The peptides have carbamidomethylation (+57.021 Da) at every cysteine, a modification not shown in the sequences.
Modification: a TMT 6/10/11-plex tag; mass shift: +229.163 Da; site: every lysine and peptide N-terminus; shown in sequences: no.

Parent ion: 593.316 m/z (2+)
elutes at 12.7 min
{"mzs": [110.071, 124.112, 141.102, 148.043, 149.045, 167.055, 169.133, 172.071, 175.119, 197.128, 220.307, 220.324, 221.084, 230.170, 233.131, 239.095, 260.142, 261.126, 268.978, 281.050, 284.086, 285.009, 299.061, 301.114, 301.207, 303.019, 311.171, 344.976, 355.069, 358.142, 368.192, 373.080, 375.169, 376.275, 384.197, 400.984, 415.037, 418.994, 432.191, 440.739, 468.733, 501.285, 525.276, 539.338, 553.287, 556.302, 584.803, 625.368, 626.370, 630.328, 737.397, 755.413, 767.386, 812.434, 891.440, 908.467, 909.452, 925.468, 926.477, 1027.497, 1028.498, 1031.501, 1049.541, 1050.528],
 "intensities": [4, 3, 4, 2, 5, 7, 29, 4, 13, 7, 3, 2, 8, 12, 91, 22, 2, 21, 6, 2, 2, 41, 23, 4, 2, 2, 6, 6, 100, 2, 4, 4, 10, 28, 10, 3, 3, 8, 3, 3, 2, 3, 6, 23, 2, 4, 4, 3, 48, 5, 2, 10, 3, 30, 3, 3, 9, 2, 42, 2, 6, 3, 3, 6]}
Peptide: AAEEHLMR (0.90)
PTMs: only the fixed ones | Elemental formula: C47[13C]4H85N14[15N]O15S | Backbone bonds with an ion: 6 of 7 | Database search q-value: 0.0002 | Precursor neutral mass: 1184.617 Da | Order taken from the database: A2-E3
Peak labels:
ion	m/z
H immonium	110.071
y1	175.119
intact tag	230.170
b1	301.207
b5^2	384.197
b6^2	440.739
b3	501.285
y4	556.302
precursor-NH3^2	584.803
b4	630.328
b5	767.386

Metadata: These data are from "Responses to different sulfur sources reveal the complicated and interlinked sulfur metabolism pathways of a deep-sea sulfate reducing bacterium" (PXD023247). Taxonomy: Oceanidesulfovibrio marinus. Conditions of this sample: run type: fraction series; strain: CS1; material: cells. Digestion enzyme: trypsin. Fragmentation was carried out by HCD, with Q Exactive Plus as the instrument.